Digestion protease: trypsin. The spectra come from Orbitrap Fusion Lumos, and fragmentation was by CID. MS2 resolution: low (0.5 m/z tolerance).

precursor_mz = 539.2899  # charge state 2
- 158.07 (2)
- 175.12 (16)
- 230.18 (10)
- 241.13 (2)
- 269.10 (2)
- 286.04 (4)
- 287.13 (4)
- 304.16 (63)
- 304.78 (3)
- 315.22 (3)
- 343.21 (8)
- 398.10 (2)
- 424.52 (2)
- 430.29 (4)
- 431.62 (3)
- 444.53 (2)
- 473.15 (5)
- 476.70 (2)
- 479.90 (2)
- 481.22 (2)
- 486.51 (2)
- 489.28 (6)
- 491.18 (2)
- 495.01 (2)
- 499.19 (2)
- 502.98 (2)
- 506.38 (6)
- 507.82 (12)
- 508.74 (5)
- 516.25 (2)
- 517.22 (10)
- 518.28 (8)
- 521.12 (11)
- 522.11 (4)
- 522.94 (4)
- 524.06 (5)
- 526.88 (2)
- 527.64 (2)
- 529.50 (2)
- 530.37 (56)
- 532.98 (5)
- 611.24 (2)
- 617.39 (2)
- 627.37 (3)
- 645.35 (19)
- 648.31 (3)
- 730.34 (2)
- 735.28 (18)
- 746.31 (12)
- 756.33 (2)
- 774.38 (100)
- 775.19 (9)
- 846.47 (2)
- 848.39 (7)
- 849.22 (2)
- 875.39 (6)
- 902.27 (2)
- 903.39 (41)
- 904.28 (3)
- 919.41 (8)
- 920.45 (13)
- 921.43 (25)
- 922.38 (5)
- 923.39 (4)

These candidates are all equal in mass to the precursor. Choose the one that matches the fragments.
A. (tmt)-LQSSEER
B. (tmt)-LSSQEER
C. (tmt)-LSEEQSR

B.

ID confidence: 95%
Peak identities:
- 175.12: y1 +R
- 304.16: y2 +E
- 648.31: y5 +SQE
- 735.28: y6 +S
- 343.21: b1 +(tmt)-L
- 430.29: b2 +S
- 517.22: b3 +S
- 645.35: b4 +Q
- 774.38: b5 +E
- 903.39: b6 +E
- 158.07: y1-NH3
- 286.04: y2-H2O
- 287.13: y2-NH3
- 499.19: b3-H2O
- 627.37: b4-H2O
- 756.33: b5-H2O
- 315.22: a1
- 489.28: a3
- 617.39: a4
- 746.31: a5
- 875.39: a6
- 530.37: prec-H2O^2+
- 775.19: b5 13C
- 904.28: b6 13C